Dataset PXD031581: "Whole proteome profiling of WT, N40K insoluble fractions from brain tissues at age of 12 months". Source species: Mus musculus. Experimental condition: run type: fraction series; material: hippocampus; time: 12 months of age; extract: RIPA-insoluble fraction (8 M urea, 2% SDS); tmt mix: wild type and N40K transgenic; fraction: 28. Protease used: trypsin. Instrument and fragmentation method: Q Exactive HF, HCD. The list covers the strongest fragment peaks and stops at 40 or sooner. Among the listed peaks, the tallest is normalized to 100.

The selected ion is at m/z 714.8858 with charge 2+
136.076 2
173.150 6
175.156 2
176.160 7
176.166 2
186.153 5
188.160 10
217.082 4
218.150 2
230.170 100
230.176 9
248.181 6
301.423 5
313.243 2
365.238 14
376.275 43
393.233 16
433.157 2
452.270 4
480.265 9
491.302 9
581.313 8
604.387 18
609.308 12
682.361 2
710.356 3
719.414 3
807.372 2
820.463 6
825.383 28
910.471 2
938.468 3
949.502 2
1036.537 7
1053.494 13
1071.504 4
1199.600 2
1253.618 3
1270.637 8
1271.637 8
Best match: (tmt)-YSETDLDK(tmt) (0.99)
Elemental formula: C57[13C]8H103N11[15N]2O22
Calculated monoisotopic mass: 1427.7550 Da
Precursor mass error: +1.5 ppm
Matched intensity: 80%
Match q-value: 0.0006
Species: Mus musculus
Observed mass: 1427.757 Da
Residues the ladder does not order: none
What each peak is: y1 376.275; y2 491.302; y3 604.387; y4 719.414; y5 820.463; y6 949.502; y7 1036.537; b1 393.233; b2 480.265; b3 609.308; b4 710.356; b5 825.383; b6 938.468; b7 1053.494; b5-H2O 807.372; a1 365.238; a2 452.270; a3 581.313; a4 682.361; a6 910.471; int. SE 217.082; int. SETD 433.157; imm. Y 136.076; whole tag 230.170